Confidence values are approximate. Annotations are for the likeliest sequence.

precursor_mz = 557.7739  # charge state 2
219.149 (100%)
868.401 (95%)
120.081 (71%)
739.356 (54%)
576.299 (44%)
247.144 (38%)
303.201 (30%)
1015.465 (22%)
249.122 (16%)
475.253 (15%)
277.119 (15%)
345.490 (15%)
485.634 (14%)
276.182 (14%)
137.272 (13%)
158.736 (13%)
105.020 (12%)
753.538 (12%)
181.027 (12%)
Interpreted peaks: 303.201 -> y3 +GVK, 475.253 -> y5 +GD, 576.299 -> y6 +T, 739.356 -> y7 +Y, 868.401 -> y8 +E, 1015.465 -> y9 +F, 247.144 -> b2 +VF, 219.149 -> a2, 249.122 -> internal-FE-CO, 277.119 -> internal-FE, 120.081 -> imm F
Peptide candidates: {"VFEYTGDGVK": 0.99}
Mods: none; Chemical formula: C51H75N11O17; Calculated monoisotopic mass: 1113.5342 Da; Bond coverage: 6 of 9; Protein: Aconitate hydratase (CPZ25_009785, A0A4P9C822); Protein positions: 191-200; Taxon: Eubacterium maltosivorans; Observed mass: 1113.533 Da; Order taken from the database: G6-D7, G8-K10

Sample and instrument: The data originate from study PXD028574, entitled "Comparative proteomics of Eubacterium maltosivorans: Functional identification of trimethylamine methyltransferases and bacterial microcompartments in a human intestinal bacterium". organism=Eubacterium maltosivorans. Experimental condition: material: cells; medium: basal medium with 2.5 g/L peptone and 2.5 g/L yeast extract; treatment: choline; dose: 20 mM; time: late exponential phase. The sample was digested using trypsin. The mass spectrometer used was Orbitrap Exploris 480, with HCD as the fragmentation method.